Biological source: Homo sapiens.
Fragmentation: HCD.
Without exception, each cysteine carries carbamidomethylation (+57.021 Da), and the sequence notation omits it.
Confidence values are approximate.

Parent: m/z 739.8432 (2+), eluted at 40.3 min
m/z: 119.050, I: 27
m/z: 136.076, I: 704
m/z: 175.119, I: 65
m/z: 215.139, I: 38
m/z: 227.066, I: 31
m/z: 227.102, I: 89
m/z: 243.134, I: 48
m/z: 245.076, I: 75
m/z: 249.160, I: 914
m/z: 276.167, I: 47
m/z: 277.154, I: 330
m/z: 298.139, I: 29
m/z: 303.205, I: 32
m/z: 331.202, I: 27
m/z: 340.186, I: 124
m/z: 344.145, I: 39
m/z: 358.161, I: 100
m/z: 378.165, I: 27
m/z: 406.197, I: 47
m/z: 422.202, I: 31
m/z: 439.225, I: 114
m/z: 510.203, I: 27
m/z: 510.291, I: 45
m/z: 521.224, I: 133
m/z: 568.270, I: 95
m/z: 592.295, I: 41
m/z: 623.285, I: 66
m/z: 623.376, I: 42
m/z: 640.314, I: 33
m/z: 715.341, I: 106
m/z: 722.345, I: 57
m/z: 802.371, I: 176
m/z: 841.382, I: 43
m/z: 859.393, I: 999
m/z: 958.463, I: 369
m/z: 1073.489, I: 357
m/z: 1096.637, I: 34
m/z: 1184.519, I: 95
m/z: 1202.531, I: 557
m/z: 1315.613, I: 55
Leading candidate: YLEDVGSFEYTR (firm, 99%)
Molecular formula: C67H95N15O23; Mass error: -0.5 ppm; Backbone bonds with an ion: 11 of 11; Source protein: Geranylgeranyl pyrophosphate synthase (GGPS1, O95749); Protein positions: 250-261; Residues the ladder does not order: none
Annotation: 859.39 is y7+, 249.16 is a2+, 136.08 is Y immonium, 1202.53 is y10+, 958.46 is y8+, 1073.49 is y9+, 277.15 is b2+, 802.37 is y6+, 521.22 is b4+, 439.23 is y3+, 715.34 is y5+, 358.16 is LED internal, 1184.52 is y10-H2O+, 568.27 is y4+, 245.08 is ED internal, 175.12 is y1+, 1315.61 is y11+, 243.13 is LE internal, 406.20 is b3+, 276.17 is y2+, 841.38 is y7-H2O+, 344.15 is EDV internal, 215.14 is LE-CO internal, 422.20 is y3-NH3+, 227.07 is ED-H2O internal